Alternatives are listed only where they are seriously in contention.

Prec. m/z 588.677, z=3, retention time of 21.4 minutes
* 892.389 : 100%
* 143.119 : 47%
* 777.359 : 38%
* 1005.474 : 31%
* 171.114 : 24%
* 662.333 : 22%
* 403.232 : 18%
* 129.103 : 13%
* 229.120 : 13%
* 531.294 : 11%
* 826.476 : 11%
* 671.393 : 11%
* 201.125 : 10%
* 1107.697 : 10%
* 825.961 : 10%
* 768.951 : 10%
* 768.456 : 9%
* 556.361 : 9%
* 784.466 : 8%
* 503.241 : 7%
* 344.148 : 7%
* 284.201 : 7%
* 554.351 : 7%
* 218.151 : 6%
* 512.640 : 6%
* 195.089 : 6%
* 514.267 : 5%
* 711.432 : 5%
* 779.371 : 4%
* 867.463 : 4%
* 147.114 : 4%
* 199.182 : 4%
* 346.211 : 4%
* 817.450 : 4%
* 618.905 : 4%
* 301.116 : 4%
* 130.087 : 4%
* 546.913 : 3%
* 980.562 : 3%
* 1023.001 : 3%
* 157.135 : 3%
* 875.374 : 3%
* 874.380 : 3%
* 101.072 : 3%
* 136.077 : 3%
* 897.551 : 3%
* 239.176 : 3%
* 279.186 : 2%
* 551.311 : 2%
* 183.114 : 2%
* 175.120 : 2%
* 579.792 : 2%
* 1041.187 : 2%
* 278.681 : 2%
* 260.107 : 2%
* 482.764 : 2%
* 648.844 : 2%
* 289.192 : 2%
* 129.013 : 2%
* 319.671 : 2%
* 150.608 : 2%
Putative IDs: {"LDNGEKPLLLDVRGPK": 0.99}
Modifications: none | Formula: C78H134N22O24 | Protein match: Pyridine nucleotide-disulfide oxidoreductase (C3Y92_12115, A0A4P6HL50) | Location: 474-489 | Order not shown by the fragments: G4-K6, P7-L8, V12-P15
What each peak is: 129.103 -> y1-H2O, 130.087 -> y1-NH3, 147.114 -> y1, 201.125 -> a2, 229.120 -> b2, 278.681 -> y5 2+, 301.116 -> int(NGE), 512.640 -> y14 3+, 554.351 -> y10 2+, 556.361 -> y5, 671.393 -> y6, 711.432 -> y13 2+, 768.456 -> y14 2+, 768.951 -> y14 2+ M+1, 784.466 -> y7, 817.450 -> y15-NH3 2+, 825.961 -> y15 2+, 867.463 -> b8, 897.551 -> y8, 1107.697 -> y10
Likely interfering peptide: GLIDDMQGGAAK (2+, m/z 588.29): 171.114 -> b2, 218.151 -> y2, 284.201 -> b3, 346.211 -> y4, 403.232 -> y5, 531.294 -> y6, 662.333 -> y7, 777.359 -> y8, 892.389 -> y9, 1005.474 -> y10

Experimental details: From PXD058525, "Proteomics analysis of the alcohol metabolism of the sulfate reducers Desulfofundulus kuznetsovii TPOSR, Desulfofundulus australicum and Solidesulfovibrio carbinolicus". Enzyme used for proteolysis: trypsin. Which instrument and fragmentation? Orbitrap Exploris 480 and HCD.